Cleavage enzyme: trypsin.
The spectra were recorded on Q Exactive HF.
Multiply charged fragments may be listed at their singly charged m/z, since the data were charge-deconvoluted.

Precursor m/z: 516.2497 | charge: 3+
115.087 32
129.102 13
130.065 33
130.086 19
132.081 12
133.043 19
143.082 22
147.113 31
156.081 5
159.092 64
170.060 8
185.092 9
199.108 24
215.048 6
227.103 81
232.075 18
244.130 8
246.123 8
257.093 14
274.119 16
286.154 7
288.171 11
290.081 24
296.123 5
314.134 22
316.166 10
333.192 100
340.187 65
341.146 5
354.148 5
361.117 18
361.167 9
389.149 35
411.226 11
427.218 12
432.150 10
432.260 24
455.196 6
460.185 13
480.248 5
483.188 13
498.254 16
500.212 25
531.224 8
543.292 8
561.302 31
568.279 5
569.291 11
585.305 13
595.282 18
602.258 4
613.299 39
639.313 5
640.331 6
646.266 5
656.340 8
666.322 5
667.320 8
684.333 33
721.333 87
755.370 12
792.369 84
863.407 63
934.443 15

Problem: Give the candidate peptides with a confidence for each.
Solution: WSPELAAAC(+57.02)EVWK
Confidence: 0.99
Not ruled out: none

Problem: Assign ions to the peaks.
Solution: {"115.087": "int AA-CO", "129.102": "y1-H2O", "130.086": "y1-NH3", "133.043": "immonium C(cam)", "143.082": "int AA", "147.113": "y1", "159.092": "immonium W", "185.092": "int SP", "199.108": "int PE-CO", "227.103": "int PE", "232.075": "int AC(+57.02)", "246.123": "a2", "274.119": "b2", "286.154": "int VW", "290.081": "int C(+57.02)E", "296.123": "int SPE-H2O", "314.134": "int SPE", "316.166": "y2-NH3", "333.192": "y2", "340.187": "int PEL", "361.117": "int AC(+57.02)E", "361.167": "y5^2", "389.149": "int C(+57.02)EV", "411.226": "int PELA", "427.218": "int SPEL", "432.150": "int AAC(+57.02)E", "432.260": "y3", "460.185": "int AC(+57.02)EV", "500.212": "b4", "543.292": "y4-H2O", "561.302": "y4", "585.305": "a5", "595.282": "b5-H2O", "613.299": "b5", "656.340": "a6", "666.322": "b6-H2O", "684.333": "b6", "721.333": "y5", "755.370": "b7", "792.369": "y6", "863.407": "y7", "934.443": "y8"}